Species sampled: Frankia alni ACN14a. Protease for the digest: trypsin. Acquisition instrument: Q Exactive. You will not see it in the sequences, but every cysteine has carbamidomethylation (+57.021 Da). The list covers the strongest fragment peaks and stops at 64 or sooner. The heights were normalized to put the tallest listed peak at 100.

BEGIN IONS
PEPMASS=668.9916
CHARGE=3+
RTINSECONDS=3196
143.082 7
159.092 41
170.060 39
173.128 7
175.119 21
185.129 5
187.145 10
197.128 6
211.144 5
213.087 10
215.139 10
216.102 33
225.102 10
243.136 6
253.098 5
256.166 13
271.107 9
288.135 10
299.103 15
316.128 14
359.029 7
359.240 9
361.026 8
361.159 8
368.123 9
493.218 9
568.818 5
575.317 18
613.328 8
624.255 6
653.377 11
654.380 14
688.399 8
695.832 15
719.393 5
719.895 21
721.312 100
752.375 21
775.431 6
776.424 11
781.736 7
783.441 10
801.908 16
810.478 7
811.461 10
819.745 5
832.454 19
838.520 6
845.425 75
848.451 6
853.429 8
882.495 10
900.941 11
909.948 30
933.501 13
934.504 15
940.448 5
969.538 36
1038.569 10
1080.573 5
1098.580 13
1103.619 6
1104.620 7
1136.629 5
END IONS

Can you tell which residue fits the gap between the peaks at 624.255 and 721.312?
A difference of 97.057 is observed; it matches proline (P), residue mass 97.053.

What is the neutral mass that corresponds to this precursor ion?
Result 2003.953 Da; calc: (m/z − 1.00728) × 3.

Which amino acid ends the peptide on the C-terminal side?
Arginine, symbol R.

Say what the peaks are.
imm W	159.092
y1	175.119
internal DP	213.087
internal LE-CO	215.139
internal LE	243.136
a2	288.135
b2	316.128
y6++	361.159
y4	493.218
y5	624.255
y12++	695.832
y6	721.312
y13++	752.375
y14++	801.908
y15++	845.425
y16-H2O++	900.941
y16++	909.948

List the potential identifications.
WESVLGRLEVDPMSCAR (prob. 99%)
Likely co-fragmented peptide: AALAAETNSAGLTGSITDALR (3+), giving b2 143.082, b3 256.166, y3 359.240, y5 575.317, y6 688.399, y7 775.431, y8 832.454, y9 933.501